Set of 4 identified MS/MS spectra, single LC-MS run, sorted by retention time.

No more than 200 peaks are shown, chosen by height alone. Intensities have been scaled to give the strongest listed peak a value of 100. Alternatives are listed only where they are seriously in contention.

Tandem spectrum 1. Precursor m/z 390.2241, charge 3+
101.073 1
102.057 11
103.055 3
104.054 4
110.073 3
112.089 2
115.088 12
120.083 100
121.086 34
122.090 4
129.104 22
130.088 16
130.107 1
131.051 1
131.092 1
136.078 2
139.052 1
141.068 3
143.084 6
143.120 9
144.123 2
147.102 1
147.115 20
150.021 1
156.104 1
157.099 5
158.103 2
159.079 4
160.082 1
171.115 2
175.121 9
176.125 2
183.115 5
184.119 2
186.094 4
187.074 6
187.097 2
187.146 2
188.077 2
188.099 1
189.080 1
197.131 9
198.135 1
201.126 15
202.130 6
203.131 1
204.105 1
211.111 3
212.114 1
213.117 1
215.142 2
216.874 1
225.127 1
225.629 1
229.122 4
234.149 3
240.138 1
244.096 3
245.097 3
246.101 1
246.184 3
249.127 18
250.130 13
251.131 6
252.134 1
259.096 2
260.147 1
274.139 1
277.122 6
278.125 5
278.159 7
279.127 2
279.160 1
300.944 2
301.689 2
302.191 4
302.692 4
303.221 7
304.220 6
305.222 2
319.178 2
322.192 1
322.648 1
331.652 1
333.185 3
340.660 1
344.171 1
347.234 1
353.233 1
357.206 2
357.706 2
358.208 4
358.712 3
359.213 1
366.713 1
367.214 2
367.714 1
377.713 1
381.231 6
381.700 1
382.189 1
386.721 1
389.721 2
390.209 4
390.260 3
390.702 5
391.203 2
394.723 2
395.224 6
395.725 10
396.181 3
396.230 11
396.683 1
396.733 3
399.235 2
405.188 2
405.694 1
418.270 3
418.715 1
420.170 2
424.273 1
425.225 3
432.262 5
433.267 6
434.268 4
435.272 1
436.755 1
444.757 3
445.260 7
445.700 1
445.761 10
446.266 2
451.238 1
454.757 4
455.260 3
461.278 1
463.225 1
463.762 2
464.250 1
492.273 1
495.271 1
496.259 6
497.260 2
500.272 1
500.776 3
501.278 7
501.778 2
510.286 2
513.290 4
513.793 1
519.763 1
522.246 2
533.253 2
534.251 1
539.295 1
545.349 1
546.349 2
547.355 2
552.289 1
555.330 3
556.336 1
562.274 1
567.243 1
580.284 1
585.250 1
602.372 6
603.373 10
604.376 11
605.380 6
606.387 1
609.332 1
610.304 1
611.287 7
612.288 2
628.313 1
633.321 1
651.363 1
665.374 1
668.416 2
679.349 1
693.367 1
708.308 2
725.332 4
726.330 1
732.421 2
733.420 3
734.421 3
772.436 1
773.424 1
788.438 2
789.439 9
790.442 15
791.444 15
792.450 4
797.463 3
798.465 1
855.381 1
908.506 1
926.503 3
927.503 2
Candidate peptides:
* AAVEELHAISK isolated at M+1, confident, 99%
Peak assignments:
  147.115 y1+
  234.149 y2+
  347.234 y3+
  418.270 y4+
  555.330 y5+
  668.416 y6+
  797.463 y7+
  399.235 y7++
  926.503 y8+
  463.762 y8++
  513.290 y9++
  143.084 b2+
  129.104 y1-H2O+
  130.088 y1-NH3+
  201.126 y4-NH3++
  908.506 y8-H2O+
  454.757 y8-H2O++
  115.088 a2+
  102.057 imm E
  110.073 imm H
  130.107 y1-H2O+ 13C
  131.092 y1-NH3+ 13C
  455.260 y8-H2O++ 13C
  513.793 y9++ 13C
  556.336 y5+ 13C
  798.465 y7+ 13C
  927.503 y8+ 13C

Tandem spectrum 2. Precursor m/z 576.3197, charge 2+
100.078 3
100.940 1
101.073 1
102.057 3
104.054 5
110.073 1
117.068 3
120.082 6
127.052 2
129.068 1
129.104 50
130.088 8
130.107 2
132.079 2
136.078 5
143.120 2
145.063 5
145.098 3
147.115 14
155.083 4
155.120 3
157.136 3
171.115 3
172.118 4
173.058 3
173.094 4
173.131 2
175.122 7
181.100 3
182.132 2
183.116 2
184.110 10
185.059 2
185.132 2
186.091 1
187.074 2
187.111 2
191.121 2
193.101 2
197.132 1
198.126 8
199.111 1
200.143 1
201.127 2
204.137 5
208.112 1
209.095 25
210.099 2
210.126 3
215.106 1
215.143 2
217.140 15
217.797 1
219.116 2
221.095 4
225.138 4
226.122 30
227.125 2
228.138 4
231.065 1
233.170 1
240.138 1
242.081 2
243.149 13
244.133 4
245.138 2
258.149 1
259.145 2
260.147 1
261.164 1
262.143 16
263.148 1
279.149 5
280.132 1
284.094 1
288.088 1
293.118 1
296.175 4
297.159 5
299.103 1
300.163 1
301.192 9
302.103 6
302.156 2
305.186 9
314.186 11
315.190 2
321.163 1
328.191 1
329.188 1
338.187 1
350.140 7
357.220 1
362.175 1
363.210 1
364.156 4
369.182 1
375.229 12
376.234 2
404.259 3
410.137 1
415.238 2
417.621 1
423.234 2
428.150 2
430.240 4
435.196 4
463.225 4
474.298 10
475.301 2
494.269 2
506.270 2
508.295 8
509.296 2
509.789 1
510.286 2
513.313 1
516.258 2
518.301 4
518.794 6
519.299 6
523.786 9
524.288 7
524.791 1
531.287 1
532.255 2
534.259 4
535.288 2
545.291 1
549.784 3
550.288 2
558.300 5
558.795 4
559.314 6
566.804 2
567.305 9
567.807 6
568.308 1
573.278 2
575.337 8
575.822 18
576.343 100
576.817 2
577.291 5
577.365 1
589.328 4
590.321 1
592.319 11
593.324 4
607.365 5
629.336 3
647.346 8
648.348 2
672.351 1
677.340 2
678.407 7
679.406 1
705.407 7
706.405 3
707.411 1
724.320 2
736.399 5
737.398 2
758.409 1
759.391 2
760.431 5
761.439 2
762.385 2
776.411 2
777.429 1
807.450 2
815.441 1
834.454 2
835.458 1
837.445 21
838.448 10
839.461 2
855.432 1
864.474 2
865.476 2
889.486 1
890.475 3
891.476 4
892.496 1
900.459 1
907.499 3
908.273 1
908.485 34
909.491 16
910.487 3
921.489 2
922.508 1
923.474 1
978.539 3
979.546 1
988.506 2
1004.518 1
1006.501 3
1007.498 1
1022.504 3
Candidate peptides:
* NKATFDVLDK isolated at M+1, confident, 99%
Peak assignments:
  147.115 y1+
  262.143 y2+
  375.229 y3+
  474.298 y4+
  589.328 y5+
  736.399 y6+
  837.445 y7+
  908.485 y8+
  518.794 y9++
  243.149 b2+
  314.186 b3+
  415.238 b4+
  677.340 b6+
  776.411 b7+
  889.486 b8+
  1004.518 b9+
  129.104 y1-H2O+
  130.088 y1-NH3+
  244.133 y2-H2O+
  357.220 y3-H2O+
  890.475 y8-H2O+
  509.789 y9-H2O++
  510.286 y9-NH3++
  225.138 b2-H2O+
  226.122 b2-NH3+
  296.175 b3-H2O+
  297.159 b3-NH3+
  567.305 precursor-NH3++
  301.192 int. KAT
  328.191 int. DVL
  362.175 int. FDV
  364.156 int. TFD
  435.196 int. ATFD
  463.225 int. TFDV
  120.082 imm F
  130.107 y1-H2O+ 13C
  227.125 b2-NH3+ 13C
  263.148 y2+ 13C
  315.190 b3+ 13C
  376.234 y3+ 13C
  475.301 y4+ 13C
  519.299 y9++ 13C
  567.807 precursor-NH3++ 13C
  568.308 precursor-NH3++ 13C2
  737.398 y6+ 13C
  838.448 y7+ 13C
  891.476 y8-H2O+ 13C
  909.491 y8+ 13C
  910.487 y8+ 13C2

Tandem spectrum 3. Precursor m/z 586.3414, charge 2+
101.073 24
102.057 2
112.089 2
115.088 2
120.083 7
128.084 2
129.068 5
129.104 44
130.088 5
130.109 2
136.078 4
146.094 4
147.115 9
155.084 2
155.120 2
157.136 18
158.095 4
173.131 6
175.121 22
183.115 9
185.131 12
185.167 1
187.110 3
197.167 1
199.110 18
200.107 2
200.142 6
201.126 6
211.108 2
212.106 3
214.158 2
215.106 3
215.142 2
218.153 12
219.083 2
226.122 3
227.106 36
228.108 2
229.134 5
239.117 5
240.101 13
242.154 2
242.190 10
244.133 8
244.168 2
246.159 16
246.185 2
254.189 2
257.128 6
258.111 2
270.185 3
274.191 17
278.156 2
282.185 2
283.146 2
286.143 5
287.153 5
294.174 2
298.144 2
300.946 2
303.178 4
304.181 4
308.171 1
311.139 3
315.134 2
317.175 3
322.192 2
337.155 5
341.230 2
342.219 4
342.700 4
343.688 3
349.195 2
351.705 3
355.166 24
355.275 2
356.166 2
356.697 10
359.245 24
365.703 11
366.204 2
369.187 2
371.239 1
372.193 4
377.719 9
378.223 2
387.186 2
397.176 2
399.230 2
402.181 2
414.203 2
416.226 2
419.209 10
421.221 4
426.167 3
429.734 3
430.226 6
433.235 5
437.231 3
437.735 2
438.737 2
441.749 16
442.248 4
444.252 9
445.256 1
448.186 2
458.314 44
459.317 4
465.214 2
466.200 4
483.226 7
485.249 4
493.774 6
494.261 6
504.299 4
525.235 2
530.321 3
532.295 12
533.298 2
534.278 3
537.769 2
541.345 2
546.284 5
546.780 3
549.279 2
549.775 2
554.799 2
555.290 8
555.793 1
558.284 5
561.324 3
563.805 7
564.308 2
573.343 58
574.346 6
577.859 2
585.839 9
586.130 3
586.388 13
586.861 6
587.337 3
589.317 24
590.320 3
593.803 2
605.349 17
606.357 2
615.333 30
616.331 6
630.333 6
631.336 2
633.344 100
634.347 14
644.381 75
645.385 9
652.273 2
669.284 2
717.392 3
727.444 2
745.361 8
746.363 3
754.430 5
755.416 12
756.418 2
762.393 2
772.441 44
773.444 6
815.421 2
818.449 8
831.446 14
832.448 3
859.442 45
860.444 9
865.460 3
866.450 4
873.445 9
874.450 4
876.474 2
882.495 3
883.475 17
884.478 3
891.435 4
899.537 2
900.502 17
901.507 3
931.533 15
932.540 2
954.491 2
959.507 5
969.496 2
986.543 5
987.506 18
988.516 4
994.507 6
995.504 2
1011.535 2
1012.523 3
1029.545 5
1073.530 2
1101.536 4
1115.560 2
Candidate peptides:
* AILKDWPEAK isolated at M+1, fairly confident, 90%
Peak assignments:
  147.115 y1+
  218.153 y2+
  444.252 y4+
  630.333 y5+
  745.361 y6+
  437.231 y7++
  986.543 y8+
  493.774 y8++
  185.131 b2+
  541.345 b5+
  129.104 y1-H2O+
  130.088 y1-NH3+
  200.142 y2-H2O+
  201.126 y2-NH3+
  157.136 a2+
  585.839 precursor++
  102.057 imm E
  130.109 y1-H2O+ 13C
  437.735 y7++ 13C
  445.256 y4+ 13C
  631.336 y5+ 13C
  746.363 y6+ 13C

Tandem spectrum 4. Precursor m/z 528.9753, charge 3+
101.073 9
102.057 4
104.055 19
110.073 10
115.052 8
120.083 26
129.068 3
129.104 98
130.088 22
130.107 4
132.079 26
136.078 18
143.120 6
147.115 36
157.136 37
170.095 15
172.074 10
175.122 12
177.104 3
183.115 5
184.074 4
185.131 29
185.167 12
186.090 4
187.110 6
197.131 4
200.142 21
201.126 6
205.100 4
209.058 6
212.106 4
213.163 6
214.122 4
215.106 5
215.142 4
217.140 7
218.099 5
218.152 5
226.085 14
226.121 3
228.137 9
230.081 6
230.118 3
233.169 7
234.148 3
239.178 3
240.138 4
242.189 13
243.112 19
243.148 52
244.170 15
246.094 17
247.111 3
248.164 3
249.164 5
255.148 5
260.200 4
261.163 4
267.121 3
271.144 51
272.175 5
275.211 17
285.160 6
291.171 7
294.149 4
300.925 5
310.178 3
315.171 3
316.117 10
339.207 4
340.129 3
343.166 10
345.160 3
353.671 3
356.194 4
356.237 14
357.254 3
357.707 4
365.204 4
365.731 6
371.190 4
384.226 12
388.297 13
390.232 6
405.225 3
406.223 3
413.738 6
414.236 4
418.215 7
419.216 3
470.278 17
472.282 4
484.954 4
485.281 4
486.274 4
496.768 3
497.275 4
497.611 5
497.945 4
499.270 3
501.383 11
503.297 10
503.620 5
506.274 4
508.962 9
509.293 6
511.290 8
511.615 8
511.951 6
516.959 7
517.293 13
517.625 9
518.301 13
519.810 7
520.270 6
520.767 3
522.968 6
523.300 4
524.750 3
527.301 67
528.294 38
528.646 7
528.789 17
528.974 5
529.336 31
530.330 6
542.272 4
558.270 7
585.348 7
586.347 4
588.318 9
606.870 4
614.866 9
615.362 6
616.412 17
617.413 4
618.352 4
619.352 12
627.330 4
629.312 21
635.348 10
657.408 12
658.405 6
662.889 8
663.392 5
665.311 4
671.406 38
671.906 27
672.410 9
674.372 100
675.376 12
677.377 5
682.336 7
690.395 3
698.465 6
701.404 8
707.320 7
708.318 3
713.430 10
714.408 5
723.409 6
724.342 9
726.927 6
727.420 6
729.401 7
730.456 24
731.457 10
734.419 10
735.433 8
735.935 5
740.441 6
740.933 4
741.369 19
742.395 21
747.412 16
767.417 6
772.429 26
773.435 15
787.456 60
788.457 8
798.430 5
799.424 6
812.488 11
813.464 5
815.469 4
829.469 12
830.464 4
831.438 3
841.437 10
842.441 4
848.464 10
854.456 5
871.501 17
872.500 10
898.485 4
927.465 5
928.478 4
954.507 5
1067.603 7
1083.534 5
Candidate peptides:
* NQIRDNLNDILKK isolated at M+1, confident, 99%
Peak assignments:
  147.115 y1+
  275.211 y2+
  388.297 y3+
  501.383 y4+
  616.412 y5+
  730.456 y6+
  365.731 y6++
  614.866 y10++
  671.406 y11++
  735.433 y12++
  243.112 b2+
  356.194 b3+
  627.330 b5+
  741.369 b6+
  371.190 b6++
  854.456 b7+
  1083.534 b9+
  542.272 b9++
  129.104 y1-H2O+
  130.088 y1-NH3+
  713.430 y6-NH3+
  662.889 y11-NH3++
  726.927 y12-NH3++
  226.085 b2-NH3+
  724.342 b6-NH3+
  522.968 precursor-NH3+++
  343.166 int. DNL
  499.270 int. IRDN
  101.073 imm Q
  130.107 y1-H2O+ 13C
  523.300 precursor-NH3+++ 13C
  615.362 y10++ 13C
  617.413 y5+ 13C
  663.392 y11-NH3++ 13C
  671.906 y11++ 13C
  672.410 y11++ 13C2
  731.457 y6+ 13C
  735.935 y12++ 13C

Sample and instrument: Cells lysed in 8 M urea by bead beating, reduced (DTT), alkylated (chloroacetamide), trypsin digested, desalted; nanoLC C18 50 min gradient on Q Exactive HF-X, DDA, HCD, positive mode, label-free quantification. Digested with trypsin. Spectra were acquired by HCD fragmentation; the instrument was Q Exactive HF-X.